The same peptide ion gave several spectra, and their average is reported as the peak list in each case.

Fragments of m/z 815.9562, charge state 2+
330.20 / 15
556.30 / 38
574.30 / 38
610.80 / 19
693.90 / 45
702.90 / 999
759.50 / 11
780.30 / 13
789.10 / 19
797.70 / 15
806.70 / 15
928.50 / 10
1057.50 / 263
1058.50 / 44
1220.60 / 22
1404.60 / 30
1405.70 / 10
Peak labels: 1057.50 y10, 1220.60 y11, 1404.60 y13, 702.90 y13++, 574.30 b5, 928.50 b9, 693.90 y13-H2O++, 556.30 b5-H2O, 1058.50 y10 13C, 1405.70 y13 13C
Peptide: ILPSYPTGVNIDTLK (high)
Elemental formula: C75H123N17O23; Monoisotopic mass: 1629.8978 Da; Intensity explained: 93%; Bonds covered: 4 of 14; Order not shown by the fragments: P3-S4, P6-V9, N10-K15

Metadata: Sampled organism(s): Schizosaccharomyces pombe. Ion dissociation was performed by CID. Fragment m/z values are accurate only to about 0.5.